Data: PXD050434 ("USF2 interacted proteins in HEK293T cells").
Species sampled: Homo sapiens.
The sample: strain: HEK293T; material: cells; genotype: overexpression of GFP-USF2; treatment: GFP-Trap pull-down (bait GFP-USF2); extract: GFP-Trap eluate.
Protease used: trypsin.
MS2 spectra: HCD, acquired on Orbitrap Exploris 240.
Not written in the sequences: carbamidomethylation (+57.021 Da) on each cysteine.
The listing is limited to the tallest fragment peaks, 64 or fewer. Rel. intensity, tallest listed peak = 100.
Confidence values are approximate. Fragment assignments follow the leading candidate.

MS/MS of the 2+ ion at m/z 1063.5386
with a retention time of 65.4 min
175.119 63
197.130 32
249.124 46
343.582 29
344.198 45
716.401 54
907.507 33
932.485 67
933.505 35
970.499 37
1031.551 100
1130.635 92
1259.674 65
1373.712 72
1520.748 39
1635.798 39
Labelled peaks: 175.12 = y1 | 716.40 = y5 | 932.49 = y7 | 1031.55 = y8 | 1130.64 = y9 | 1259.67 = y10 | 1373.71 = y11 | 1520.75 = y12 | 1635.80 = y13 | 197.13 = b2-H2O | 344.20 = b3-H2O | 249.12 = internal-TF
Candidate: ITFEDFNEVVTDWILER
Match probability: 0.90
Not ruled out: n/a
Mods: none | Calculated mass: 2125.0368 Da | Precursor error: +12.2 ppm | Bond coverage: 9 of 16 | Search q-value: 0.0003 | Protein match: Centrin-3 (CETN3, O15182) | Location: 81-97 | Organism: Homo sapiens | Precursor neutral mass: 2125.063 Da | Order taken from the database: I1-E4, T11-D12, W13-E16